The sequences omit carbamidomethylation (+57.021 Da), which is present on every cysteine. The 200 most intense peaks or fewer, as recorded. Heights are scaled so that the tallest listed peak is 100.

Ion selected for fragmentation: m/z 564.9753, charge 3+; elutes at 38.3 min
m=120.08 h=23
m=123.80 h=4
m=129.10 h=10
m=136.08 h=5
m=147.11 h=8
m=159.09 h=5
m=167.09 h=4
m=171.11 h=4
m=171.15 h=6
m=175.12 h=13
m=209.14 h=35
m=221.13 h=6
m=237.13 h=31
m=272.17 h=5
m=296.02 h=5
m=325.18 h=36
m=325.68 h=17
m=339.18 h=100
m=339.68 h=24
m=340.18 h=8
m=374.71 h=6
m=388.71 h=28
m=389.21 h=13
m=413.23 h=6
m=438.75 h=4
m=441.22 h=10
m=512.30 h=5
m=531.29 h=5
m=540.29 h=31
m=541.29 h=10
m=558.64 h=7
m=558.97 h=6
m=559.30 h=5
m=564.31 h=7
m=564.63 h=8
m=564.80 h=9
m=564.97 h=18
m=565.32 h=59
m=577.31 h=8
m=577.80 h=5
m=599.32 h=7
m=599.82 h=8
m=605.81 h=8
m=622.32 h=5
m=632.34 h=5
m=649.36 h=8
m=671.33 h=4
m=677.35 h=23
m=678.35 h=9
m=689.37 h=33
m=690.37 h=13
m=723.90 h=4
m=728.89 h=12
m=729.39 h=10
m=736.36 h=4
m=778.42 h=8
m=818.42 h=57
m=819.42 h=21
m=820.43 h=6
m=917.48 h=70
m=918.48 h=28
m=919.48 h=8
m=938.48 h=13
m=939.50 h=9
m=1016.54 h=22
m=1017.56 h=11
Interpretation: HVVFGHVVEGMNIVR
Match probability: 0.90
Mods: none | Calculated mass: 1691.8930 Da | Mass error: +6.5 ppm | Matched intensity: 67% | Bond coverage: 10 of 14 | Observed mass: 1691.904 Da
Explained peaks: 120.08: imm(F), 175.12: y1, 209.14: a2, 237.13: b2, 339.18: b6^2, 339.68: b6^2 isotope, 340.18: b6^2 2nd isotope, 388.71: b7^2, 389.21: b7^2 isotope, 441.22: int(VFGH), 512.30: a5, 540.29: b5, 541.29: b5 isotope, 558.97: parent-H2O^3, 559.30: parent-H2O^3 isotope, 564.97: parent^3, 577.31: y10^2, 605.81: y11^2, 632.34: y5, 649.36: a6, 677.35: b6, 678.35: b6 isotope, 689.37: y6, 690.37: y6 isotope, 728.89: y13^2, 729.39: y13^2 isotope, 778.42: y14^2, 818.42: y7, 819.42: y7 isotope, 820.43: y7 2nd isotope, 917.48: y8, 1016.54: y9

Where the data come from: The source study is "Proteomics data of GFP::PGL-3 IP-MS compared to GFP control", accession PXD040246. Source species: Caenorhabditis elegans. Sample conditions: material: embryos; treatment: heat stress (26 °C); extract: GFP-Trap immunoprecipitation. The proteins were cleaved with trypsin. The mass spectrometer used was Orbitrap Exploris 480, with HCD as the fragmentation method.